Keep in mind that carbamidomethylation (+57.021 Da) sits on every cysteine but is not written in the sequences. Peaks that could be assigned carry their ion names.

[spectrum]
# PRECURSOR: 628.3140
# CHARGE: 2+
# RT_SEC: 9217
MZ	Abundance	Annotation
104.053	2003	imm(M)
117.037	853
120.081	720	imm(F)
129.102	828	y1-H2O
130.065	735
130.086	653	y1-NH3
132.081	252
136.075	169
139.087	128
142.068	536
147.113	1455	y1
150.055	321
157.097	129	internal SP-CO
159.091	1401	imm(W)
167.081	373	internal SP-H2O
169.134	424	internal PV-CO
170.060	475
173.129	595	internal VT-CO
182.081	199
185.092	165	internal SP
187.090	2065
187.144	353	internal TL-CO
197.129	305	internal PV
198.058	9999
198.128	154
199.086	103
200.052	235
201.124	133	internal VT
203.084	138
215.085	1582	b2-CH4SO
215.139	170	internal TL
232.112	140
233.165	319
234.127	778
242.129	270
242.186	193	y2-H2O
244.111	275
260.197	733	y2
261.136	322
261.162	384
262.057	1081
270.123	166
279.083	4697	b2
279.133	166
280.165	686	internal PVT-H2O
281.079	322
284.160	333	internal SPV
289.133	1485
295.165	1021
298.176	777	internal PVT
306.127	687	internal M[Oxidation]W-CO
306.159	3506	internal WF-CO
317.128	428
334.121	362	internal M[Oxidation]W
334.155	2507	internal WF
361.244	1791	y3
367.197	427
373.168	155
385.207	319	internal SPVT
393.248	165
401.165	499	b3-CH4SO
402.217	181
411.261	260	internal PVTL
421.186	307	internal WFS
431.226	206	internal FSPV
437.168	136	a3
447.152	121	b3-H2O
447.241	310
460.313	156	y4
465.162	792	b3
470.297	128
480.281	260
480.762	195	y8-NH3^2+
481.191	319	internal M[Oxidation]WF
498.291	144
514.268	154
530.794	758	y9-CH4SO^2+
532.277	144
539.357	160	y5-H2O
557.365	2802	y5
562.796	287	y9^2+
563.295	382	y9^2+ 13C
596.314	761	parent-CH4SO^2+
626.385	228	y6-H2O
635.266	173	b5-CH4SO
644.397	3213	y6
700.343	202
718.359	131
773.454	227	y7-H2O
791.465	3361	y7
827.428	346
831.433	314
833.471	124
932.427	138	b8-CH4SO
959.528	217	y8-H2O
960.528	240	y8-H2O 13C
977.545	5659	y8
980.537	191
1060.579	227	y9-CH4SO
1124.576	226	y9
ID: MM[Oxidation]WFSPVTLK - 0.98
Protein: Aldehyde oxidase (AOX1, Q06278) | Residues: 241-250 | Protein's organism: Homo sapiens | Stretches of unproven order: none

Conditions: This one is from Homo sapiens. The proteins were cleaved with trypsin. Fragmentation | HCD.